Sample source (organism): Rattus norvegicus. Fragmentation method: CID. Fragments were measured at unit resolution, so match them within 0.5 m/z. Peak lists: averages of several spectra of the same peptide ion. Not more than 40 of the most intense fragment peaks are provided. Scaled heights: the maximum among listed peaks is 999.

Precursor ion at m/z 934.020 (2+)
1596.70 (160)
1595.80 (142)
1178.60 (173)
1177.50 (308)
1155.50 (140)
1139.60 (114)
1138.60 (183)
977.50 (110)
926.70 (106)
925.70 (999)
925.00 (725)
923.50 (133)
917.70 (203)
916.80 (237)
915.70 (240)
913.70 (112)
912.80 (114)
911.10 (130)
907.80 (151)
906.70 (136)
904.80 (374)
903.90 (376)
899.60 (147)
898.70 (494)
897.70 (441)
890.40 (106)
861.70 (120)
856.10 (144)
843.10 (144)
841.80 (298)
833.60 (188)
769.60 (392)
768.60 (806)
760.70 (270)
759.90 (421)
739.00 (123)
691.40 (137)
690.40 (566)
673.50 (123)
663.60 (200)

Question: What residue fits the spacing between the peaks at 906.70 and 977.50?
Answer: The peaks are 70.80 apart, matching alanine (A) with residue mass 71.04.

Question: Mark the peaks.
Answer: y5 (690.40); y7 +AE (890.40); y10 +GHA (1155.50); y12²⁺ +GL (663.60); y14²⁺ +PL (768.60); y16²⁺ +LF (898.70); b9 (906.70); b10 +A (977.50); b12 +AE (1177.50); b15 +YVR (1595.80); y5-NH3 (673.50); y10-NH3 (1138.60); parent-H2O²⁺ (925.00); y5 13C (691.40); y10-NH3 13C (1139.60); b12 13C (1178.60); b15 13C (1596.70)

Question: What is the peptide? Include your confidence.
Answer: ALFPLGLGHAAEYVRPR
Reliability: confident
Could also be: none in contention

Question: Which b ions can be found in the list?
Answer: b9, b10, b12 and b15.

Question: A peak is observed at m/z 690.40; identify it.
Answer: Identity of m/z 690.40: y5 - the last 5 residues (YVRPR), charge 1+.

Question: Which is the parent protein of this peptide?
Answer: Ubiquinone biosynthesis monooxygenase COQ6, mitochondrial (Coq6, Q68FU7), residues 352 to 368.

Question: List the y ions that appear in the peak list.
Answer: y5, y7, y10, y12, y14 and y16.